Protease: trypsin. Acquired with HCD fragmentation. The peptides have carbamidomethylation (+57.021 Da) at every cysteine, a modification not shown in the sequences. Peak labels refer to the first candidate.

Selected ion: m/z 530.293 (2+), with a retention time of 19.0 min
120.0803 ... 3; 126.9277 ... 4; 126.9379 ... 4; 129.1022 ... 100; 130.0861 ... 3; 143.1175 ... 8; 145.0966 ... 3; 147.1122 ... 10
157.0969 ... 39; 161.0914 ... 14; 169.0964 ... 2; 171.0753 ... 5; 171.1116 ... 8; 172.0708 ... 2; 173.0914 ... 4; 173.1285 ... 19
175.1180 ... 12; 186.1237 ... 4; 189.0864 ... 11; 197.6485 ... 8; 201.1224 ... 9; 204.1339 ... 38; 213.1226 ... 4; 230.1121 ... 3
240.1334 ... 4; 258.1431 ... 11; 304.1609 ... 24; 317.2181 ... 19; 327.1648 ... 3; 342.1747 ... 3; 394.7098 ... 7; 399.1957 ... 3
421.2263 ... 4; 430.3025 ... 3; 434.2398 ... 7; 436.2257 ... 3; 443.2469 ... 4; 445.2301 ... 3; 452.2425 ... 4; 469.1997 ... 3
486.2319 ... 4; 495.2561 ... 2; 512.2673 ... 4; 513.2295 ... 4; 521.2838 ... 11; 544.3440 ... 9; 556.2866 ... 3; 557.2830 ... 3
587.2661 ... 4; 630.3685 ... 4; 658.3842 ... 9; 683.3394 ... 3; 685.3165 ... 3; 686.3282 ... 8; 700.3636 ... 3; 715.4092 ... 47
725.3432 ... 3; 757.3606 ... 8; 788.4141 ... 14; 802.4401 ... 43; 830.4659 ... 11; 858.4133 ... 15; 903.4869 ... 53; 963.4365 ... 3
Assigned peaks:
y(1): 147.1122
y(2): 204.1339
y(3): 317.2181
y(4): 430.3025
y(5): 544.3440
y(6): 658.3842
y(7): 715.4092
y(8): 802.4401
y(9): 903.4869
y(9)^2: 452.2425
b(2): 157.0969
b(3): 258.1431
y(1)-NH3: 130.0861
y(2)-H2O: 186.1237
y(9)-H2O^2: 443.2469
b(3)-H2O: 240.1334
b(4)-H2O: 327.1648
a(2): 129.1022
parent-H2O^2: 521.2838
int. LG-CO: 143.1175
int. TS-CO: 161.0914
int. TS-H2O: 171.0753
int. LG: 171.1116
int. GN: 172.0708
int. VT-CO: 173.1285
int. TS: 189.0864
int. VT: 201.1224
int. NNL: 342.1747
int. GNNL: 399.1957
Sequence: GVTSGNNLLGK
Match probability: 0.99
PTMs: none | Theoretical neutral mass: 1058.5720 Da | Bond coverage: 9 of 10 | Measured neutral mass: 1058.571 Da | Order taken from the database: G1-V2